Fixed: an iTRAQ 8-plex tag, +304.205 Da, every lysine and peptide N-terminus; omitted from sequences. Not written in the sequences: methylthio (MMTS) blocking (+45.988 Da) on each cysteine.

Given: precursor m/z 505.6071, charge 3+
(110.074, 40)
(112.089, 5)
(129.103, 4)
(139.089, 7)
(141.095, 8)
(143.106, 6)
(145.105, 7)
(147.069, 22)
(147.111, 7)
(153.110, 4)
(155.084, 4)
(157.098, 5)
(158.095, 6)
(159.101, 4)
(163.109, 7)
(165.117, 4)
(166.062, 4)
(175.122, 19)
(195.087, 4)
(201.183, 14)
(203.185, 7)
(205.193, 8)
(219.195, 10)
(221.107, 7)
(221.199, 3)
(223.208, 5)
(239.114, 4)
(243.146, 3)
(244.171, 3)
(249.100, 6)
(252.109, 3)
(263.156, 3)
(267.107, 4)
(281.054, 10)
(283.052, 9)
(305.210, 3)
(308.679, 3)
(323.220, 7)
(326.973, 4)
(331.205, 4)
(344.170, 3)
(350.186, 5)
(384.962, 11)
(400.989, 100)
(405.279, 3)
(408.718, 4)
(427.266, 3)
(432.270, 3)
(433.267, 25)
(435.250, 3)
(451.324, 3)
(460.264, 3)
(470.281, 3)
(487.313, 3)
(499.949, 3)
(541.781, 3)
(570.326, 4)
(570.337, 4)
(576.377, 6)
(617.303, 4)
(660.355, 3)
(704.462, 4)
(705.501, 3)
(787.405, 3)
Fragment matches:
175.12	y1
487.31	y4
308.68	y5^2
408.72	y7^2
541.78	y9^2
433.27	b1
570.33	b2
350.19	b3^2
158.10	y1-NH3
470.28	y4-NH3
405.28	a1
110.07	imm H
305.21	intact tag
Best hit: QHEAEEGVRR (0.98)
Calculated mass: 1513.7904 Da
Error: +6.0 ppm
Bond coverage: 6 of 9
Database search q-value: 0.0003
From protein: Plectin (PLEC, Q15149)
Organism: Homo sapiens
Observed mass: 1513.799 Da

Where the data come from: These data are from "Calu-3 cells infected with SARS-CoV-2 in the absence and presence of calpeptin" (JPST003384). The sample originates from Homo sapiens. The sample: strain: Calu-3; material: cells. Proteolysis: trypsin. For these measurements the instrument was TripleTOF 5600.